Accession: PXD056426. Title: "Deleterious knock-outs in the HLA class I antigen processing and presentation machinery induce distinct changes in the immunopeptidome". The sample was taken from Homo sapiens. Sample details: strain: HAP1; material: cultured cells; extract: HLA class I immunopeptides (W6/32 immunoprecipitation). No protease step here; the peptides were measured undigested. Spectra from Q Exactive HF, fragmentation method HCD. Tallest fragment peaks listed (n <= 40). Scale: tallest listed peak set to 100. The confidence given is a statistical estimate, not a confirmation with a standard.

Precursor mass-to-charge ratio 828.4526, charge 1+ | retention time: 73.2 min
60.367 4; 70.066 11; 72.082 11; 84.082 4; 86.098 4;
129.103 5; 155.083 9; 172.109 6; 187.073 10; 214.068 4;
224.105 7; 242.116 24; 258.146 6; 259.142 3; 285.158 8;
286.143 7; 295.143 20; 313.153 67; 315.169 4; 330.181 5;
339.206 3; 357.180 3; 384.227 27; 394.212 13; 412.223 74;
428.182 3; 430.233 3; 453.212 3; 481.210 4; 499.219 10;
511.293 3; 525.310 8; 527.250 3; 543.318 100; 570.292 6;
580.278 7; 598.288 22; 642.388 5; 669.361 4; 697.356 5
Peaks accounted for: 70.066 [imm P], 72.082 [imm V], 86.098 [imm L/I], 187.073 [b2+], 224.105 [int(PGS-H2O)], 242.116 [int(PGS)], 258.146 [a3+], 286.143 [b3+], 313.153 [int(PGSA)], 315.169 [int(GSAV)], 412.223 [int(PGSAV)], 525.310 [y6-H2O+], 527.250 [b6+], 543.318 [y6+], 570.292 [a7+], 580.278 [b7-H2O+], 598.288 [b7+], 642.388 [y7+], 669.361 [a8+], 697.356 [b8+]
Peptide: GEVPGSAVL (confident, 99%)
Chemical formula: C36H61N9O13
Calculated mass: 827.4389 Da
Backbone bonds with an ion: 5 of 8
Order taken from the database: G1-E2, P4-S6